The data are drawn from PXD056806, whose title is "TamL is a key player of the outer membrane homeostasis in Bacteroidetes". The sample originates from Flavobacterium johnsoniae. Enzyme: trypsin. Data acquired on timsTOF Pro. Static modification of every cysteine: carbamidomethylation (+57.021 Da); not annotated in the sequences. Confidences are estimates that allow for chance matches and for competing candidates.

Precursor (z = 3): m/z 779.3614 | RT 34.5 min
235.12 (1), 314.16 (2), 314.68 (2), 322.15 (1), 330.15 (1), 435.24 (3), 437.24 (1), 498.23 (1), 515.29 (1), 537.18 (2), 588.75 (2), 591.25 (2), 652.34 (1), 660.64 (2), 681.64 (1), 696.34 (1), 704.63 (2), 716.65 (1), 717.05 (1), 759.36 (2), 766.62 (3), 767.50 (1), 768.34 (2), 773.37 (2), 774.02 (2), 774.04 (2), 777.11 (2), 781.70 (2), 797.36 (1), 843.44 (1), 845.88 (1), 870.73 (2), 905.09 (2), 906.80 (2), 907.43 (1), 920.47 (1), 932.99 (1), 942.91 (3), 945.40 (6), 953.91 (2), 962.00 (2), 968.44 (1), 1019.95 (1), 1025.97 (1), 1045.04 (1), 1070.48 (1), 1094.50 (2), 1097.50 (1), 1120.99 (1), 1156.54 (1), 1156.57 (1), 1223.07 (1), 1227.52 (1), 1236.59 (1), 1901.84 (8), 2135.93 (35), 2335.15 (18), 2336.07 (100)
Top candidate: SLPHPAYSSNTHVSDMSTYNK (confidence 90%)
Theoretical neutral mass: 2335.0539 Da; Precursor mass error: +3.6 ppm; Protein: Hypothetical lipoprotein (Fjoh_1698, A5FJ83); Protein positions: 331-351; Protein's organism: Flavobacterium johnsoniae; Precursor neutral mass: 2335.062 Da
Ions assigned: 2336.07: precursor, 2135.93: y19, 1901.84: y17, 945.40: y8, 435.24: b4, 942.91: y17-NH3++, 696.34: b13++, 1019.95: y18++